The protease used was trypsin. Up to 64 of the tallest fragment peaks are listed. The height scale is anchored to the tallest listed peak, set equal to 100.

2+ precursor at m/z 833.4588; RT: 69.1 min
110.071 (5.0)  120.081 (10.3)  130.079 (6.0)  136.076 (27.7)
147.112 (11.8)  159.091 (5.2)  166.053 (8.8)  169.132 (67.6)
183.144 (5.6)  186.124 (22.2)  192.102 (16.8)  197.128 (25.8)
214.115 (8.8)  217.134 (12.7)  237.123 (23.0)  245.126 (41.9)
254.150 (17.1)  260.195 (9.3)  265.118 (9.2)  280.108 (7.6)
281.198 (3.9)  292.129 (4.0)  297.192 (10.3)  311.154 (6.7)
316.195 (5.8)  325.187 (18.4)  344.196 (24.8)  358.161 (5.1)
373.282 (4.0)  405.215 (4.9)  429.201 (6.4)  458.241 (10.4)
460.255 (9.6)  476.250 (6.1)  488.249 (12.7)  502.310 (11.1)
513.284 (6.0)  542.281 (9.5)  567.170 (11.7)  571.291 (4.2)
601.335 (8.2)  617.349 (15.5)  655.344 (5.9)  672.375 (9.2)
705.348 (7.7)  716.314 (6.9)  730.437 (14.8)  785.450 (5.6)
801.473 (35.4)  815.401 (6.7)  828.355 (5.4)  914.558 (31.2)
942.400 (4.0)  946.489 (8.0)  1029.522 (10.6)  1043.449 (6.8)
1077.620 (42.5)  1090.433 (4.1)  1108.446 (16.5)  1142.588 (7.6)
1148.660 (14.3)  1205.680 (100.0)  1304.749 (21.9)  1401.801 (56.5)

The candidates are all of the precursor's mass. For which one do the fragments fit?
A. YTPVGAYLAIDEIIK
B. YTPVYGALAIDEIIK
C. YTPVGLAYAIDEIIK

A, namely YTPVGAYLAIDEIIK.

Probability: 99%
Peak identities: 147.112 y1 | 260.195 y2 | 373.282 y3 | 617.349 y5 | 730.437 y6 | 801.473 y7 | 914.558 y8 | 1077.620 y9 | 1148.660 y10 | 1205.680 y11 | 1304.749 y12 | 1401.801 y13 | 265.118 b2 | 571.291 b6-H2O | 237.123 a2 | 197.128 int PV | 254.150 int PVG | 292.129 int GAY | 325.187 int PVGA | 358.161 int IDE | 405.215 int GAYL | 429.201 int AIDE | 488.249 int PVGAY | 601.335 int PVGAYL | 136.076 Imm-Y